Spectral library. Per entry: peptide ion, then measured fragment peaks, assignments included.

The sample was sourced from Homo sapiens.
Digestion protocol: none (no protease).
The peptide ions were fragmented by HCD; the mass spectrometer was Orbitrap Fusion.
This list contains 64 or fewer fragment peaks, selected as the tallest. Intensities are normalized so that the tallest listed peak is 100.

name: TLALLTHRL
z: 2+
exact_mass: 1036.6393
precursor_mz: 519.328
mz: [84.04, 84.08, 86.10, 91.06, 101.07, 102.05, 104.05, 110.07, 118.09, 120.08, 129.10, 132.10, 136.08, 143.12, 149.04, 157.13, 167.06, 173.13, 173.48, 175.12, 185.13, 187.14, 197.13, 199.18, 201.12, 215.14, 219.13, 221.08, 223.06, 225.04, 239.10, 239.11, 249.16, 271.18, 277.14, 281.05, 283.03, 286.18, 288.20, 299.06, 344.98, 359.03, 399.26, 408.24, 412.26, 413.23, 415.04, 425.26, 503.11, 510.74, 526.31, 639.33, 639.39, 692.42, 710.43, 720.87, 739.36, 752.48, 802.34, 803.50, 806.49, 819.36, 823.51, 889.38]
intensity: [4, 6, 30, 7, 6, 1, 1, 8, 3, 4, 7, 5, 9, 2, 7, 8, 24, 3, 4, 2, 6, 40, 2, 1, 2, 18, 2, 2, 4, 3, 7, 2, 2, 1, 2, 9, 3, 11, 2, 100, 14, 10, 2, 2, 4, 1, 18, 4, 19, 1, 16, 2, 20, 1, 5, 1, 1, 11, 1, 2, 1, 1, 26, 2]
annotation: [null, null, "imm L/I", null, null, null, null, "imm H", null, null, null, "y1", null, null, null, null, null, null, null, null, null, "a2", "b2-H2O", null, null, "b2", null, null, null, null, null, null, null, "y2-NH3", null, null, null, "b3", "y2", null, null, null, "b4", "y3-NH3", "y7++", null, null, "y3", null, null, "y4", null, "y5", null, null, null, null, "y6", null, null, "y7-NH3", null, "y7", null]
Conf.: secure, 99%

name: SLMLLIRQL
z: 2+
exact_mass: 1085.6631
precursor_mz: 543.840
mz: [84.04, 84.08, 86.10, 87.06, 102.06, 104.05, 110.07, 120.08, 129.10, 132.10, 136.08, 143.12, 157.13, 173.13, 173.48, 187.15, 197.13, 199.18, 200.14, 201.12, 215.14, 217.14, 223.16, 227.18, 233.17, 242.15, 243.14, 245.13, 251.15, 261.16, 287.15, 332.17, 416.26, 443.78, 445.25, 478.29, 485.29, 498.78, 509.89, 510.23, 511.29, 512.32, 529.35, 558.34, 561.28, 563.28, 564.46, 564.53, 570.19, 570.39, 588.49, 611.39, 619.72, 623.32, 642.43, 671.42, 736.40, 755.52, 825.45, 827.52, 873.49, 883.47, 886.56, 955.58]
intensity: [14, 21, 100, 5, 8, 15, 21, 69, 23, 16, 17, 4, 5, 47, 9, 12, 5, 9, 5, 32, 5, 8, 4, 6, 33, 6, 8, 7, 6, 12, 7, 15, 17, 10, 10, 8, 6, 15, 4, 6, 5, 4, 41, 13, 4, 4, 5, 6, 4, 5, 4, 8, 4, 12, 44, 6, 9, 35, 27, 8, 6, 6, 38, 5]
annotation: ["imm Q-NH3", null, "imm L/I", null, null, "imm M", null, null, null, "y1", null, null, null, "a2", null, null, null, "int(LL-CO)", null, "b2", null, "int(LM-CO)", null, "int(LL)", null, "y2-H2O", "y2-NH3", "int(LM)", null, null, null, "b3", "y3", "y7++", "b4", "b8++", null, null, null, null, null, "y4-NH3", "y4", "b5", null, null, null, null, null, null, null, null, null, null, "y5", "b6", null, "y6", null, "b7", null, null, "y7", "b8"]
Conf.: secure, 99%

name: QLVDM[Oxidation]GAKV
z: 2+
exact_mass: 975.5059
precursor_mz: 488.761
mz: [83.06, 84.04, 84.08, 86.10, 101.07, 110.07, 118.09, 129.07, 129.10, 141.07, 157.13, 173.13, 173.48, 173.49, 185.13, 185.16, 196.14, 197.13, 199.07, 200.14, 205.06, 214.16, 215.10, 224.14, 229.15, 242.15, 246.18, 256.09, 263.07, 320.09, 323.21, 324.19, 327.13, 368.19, 374.24, 377.15, 391.13, 421.71, 430.22, 438.24, 439.22, 447.76, 448.25, 457.28, 479.76, 480.75, 512.16, 521.28, 572.31, 578.30, 586.26, 601.27, 636.30, 642.29, 643.28, 649.33, 671.38, 685.33, 713.33, 714.32, 735.37, 765.38, 792.39, 842.40]
intensity: [3, 12, 23, 20, 6, 2, 9, 5, 65, 6, 4, 4, 5, 4, 3, 3, 14, 18, 3, 6, 3, 16, 5, 9, 3, 8, 15, 3, 5, 6, 4, 4, 2, 7, 10, 4, 5, 4, 5, 8, 3, 8, 5, 4, 100, 7, 3, 11, 9, 4, 5, 5, 28, 4, 5, 3, 8, 3, 10, 9, 22, 3, 4, 3]
annotation: [null, "imm Q-NH3", "imm K-NH3", "imm L/I", "a1", null, "y1", "int(GA)", null, null, null, null, null, null, null, null, null, null, null, "int(AK)", "int(M[Oxidation]G)", "a2", "int(VD)", "b2-H2O", "y2-NH3", "b2", "y2", null, "int(DM[Oxidation])", "int(DM[Oxidation]G)", "b3-H2O", "b3-NH3", null, "y7++", "y4", null, "int(DM[Oxidation]GA)", "b8-NH3++", "b8++", "b4-H2O", "b4-NH3", null, null, "y5-CH4SO", "p-H2O++", null, null, "y5", "y6-CH4SO", null, "b5-NH3", null, "y6", "b6-H2O", "b6-NH3", null, "y7-CH4SO", null, "b7-H2O", "b7-NH3", "y7", null, null, "b8-NH3"]
Conf.: secure, 99%

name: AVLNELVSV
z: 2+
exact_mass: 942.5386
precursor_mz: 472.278
mz: [86.10, 102.05, 118.09, 132.10, 143.12, 157.13, 159.11, 171.11, 173.09, 183.11, 185.13, 185.16, 187.11, 187.14, 201.09, 201.12, 203.14, 205.12, 211.11, 215.14, 219.13, 226.08, 228.13, 243.13, 244.09, 259.09, 284.20, 286.18, 304.19, 312.16, 330.13, 340.15, 357.18, 371.70, 407.22, 411.19, 413.74, 425.24, 429.20, 456.25, 470.26, 510.26, 526.25, 527.28, 544.26, 569.33, 595.35, 623.34, 625.32, 626.35, 640.37, 643.33, 694.41, 714.37, 722.41, 724.39, 739.43, 742.40, 773.44, 795.42, 808.46, 809.45, 813.44, 826.47]
intensity: [73, 4, 48, 50, 29, 7, 25, 23, 4, 4, 4, 4, 13, 20, 11, 4, 42, 100, 4, 13, 6, 4, 12, 4, 13, 5, 6, 5, 5, 5, 11, 9, 23, 6, 13, 4, 5, 5, 5, 6, 4, 7, 7, 17, 9, 6, 5, 7, 12, 7, 16, 21, 4, 4, 17, 13, 28, 29, 5, 10, 8, 6, 25, 10]
annotation: ["imm L/I", "imm E", "y1", null, "a2", null, null, "b2", null, null, null, null, "y2-H2O", null, null, null, null, "y2", null, "int(EL-CO)", null, "int(NE-H2O)", "int(LN)", "int(EL)", "int(NE)", null, "b3", "y3-H2O", "y3", null, null, null, "int(LNE)", null, null, null, null, null, null, "int(VLNE)", "int(LNEL)", "b5-NH3", null, "b5", null, null, null, "b6-NH3", null, null, "b6", "y6-NH3", null, null, "b7-NH3", null, "b7", null, "y7", null, "b8-H2O", "b8-NH3", null, "b8"]
Conf.: secure, 99%